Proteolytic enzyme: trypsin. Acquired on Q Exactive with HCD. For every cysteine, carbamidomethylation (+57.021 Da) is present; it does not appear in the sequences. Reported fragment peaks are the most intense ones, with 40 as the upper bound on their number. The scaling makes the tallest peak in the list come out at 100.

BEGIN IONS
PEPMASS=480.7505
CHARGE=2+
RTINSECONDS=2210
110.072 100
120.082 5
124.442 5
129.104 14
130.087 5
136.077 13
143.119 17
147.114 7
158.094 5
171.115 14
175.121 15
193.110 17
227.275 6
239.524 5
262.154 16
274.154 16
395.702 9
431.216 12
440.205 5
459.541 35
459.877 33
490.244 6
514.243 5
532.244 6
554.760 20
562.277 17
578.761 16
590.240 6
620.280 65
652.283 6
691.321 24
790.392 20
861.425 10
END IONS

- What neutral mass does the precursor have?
  959.486 Da. Working: subtract the proton mass 1.00728 from the m/z, then multiply by 2.

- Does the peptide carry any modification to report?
  The answer is no.

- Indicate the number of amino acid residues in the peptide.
  Length: 8 residues.

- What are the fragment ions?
  110.07 H immonium, 136.08 Y immonium, 143.12 a_2, 158.09 y_1-NH3, 171.12 b_2, 175.12 y_1, 395.70 y_6 2+, 431.22 y_7 2+, 562.28 y_4, 691.32 y_5, 790.39 y_6, 861.43 y_7

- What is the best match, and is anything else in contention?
  VAVEHSYR [99%]

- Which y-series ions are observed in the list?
  y1, y4, y5, y6 and y7.

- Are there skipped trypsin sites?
  Count: 0.

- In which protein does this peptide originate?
  Zinc finger protein 574 (ZNF574, Q6ZN55), residues 177 to 184.